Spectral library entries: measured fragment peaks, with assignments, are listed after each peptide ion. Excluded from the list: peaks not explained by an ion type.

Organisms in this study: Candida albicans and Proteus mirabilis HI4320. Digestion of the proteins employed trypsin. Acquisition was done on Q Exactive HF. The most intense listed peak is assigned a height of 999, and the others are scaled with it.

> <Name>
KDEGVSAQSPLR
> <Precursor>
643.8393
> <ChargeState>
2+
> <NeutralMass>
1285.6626
# MZ	Intensity	label
175.119	428	y1
226.118	307	b2-H2O
227.102	150	b2-NH3
244.128	312	b2
302.099	111	int DEG
313.153	106	int QSP
355.163	107	b3-H2O
368.230	278	y3-NH3
373.170	173	b3
385.258	104	y3
472.286	217	y4
501.268	191	a5
529.264	83	b5
600.349	147	y5
671.379	296	y6
758.414	999	y7
857.486	189	y8
914.503	531	y9
1025.544	94	y10-H2O
1043.546	520	y10
1158.570	618	y11
$$$$
Estimated confidence: 99%

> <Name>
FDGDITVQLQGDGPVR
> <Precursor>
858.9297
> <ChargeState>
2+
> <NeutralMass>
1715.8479
# MZ	Intensity	label
120.081	831	F immonium
175.119	276	y1
263.103	350	b2
320.122	224	b3
428.259	999	y4
435.152	463	b4
600.306	224	y6
952.468	200	y9-NH3
969.513	219	y9
1068.568	296	y10
1169.633	293	y11
$$$$
Estimated confidence: 99%